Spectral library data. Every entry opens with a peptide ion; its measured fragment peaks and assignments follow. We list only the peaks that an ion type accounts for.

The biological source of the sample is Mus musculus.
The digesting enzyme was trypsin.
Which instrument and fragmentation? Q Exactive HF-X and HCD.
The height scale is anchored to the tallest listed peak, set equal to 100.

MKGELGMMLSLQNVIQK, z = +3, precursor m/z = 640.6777
101.071		44 (immonium Q)
102.055		31 (immonium E)
104.053		100 (immonium M)
129.102		100 (y1-18)
130.086		29 (y1-17)
147.113		55 (y1)
244.166		20 (y4^2)
258.145		30 (y2-17)
275.172		28 (y2)
329.183		18 (int(SLQ))
341.218		86 (int(VIQ))
388.256		38 (y3)
601.367		40 (y5)
712.405		30 (y6-17)
729.428		60 (y6)
747.354		76 (b7)
842.514		40 (y7)
878.393		65 (b8)
929.542		79 (y8)
1042.618		18 (y9)
1060.507		18 (b10-18)
1078.513		25 (b10)
Conf.: 0.99

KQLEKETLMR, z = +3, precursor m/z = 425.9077
101.071		12 (immonium Q)
102.055		26 (immonium E)
175.119		85 (y1)
240.136		38 (b2-17)
306.160		36 (y2)
353.221		16 (b3-17)
370.201		15 (b6-17^2)
378.715		13 (b6^2)
389.219		16 (y6^2)
419.243		35 (y3)
419.903		16 (parent-18^3)
420.234		59 (parent-17^3)
482.260		9 (b4-17)
499.286		24 (b4)
510.281		16 (y8^2)
520.291		100 (y4)
565.303		34 (y9-18^2)
565.801		46 (y9-17^2)
627.391		10 (b5)
631.322		17 (y5-18)
649.334		55 (y5)
777.433		15 (y6)
Conf.: 0.99

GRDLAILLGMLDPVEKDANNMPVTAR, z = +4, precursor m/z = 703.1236
104.053		27 (immonium M)
272.166		15 (y5^2)
326.171		35 (int(LDP))
347.204		7 (y3)
370.226		9 (b7^2)
417.180		7 (int(GMLD))
455.282		11 (b9^2)
513.277		9 (b5)
543.326		100 (y5)
626.361		42 (b6)
673.329		9 (y12^2)
674.369		12 (y6)
739.446		56 (b7)
762.878		11 (y14-17^2)
771.391		71 (y14^2)
788.409		8 (y7)
828.903		30 (y15^2)
852.533		20 (b8)
902.454		7 (y8)
909.552		39 (b9)
979.478		27 (y18^2)
1011.539		7 (b19^2)
1040.595		23 (b10)
1068.564		7 (b20^2)
1088.513		12 (y10)
1268.709		11 (b12)
Conf.: 0.99

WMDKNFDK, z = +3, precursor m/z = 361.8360
104.053		46 (immonium M)
120.081		64 (immonium F)
129.103		100 (y1-18)
130.087		43 (y1-17)
147.113		57 (y1)
159.092		94 (immonium W)
244.129		15 (y2-18)
262.141		26 (y2)
326.177		9 (y5^2)
356.161		14 (parent-17^3)
383.690		13 (y6^2)
409.210		24 (y3)
440.699		10 (y7-17^2)
449.208		36 (y7^2)
506.228		9 (y4-17)
523.251		23 (y4)
651.346		15 (y5)
766.377		28 (y6)
Conf.: 0.99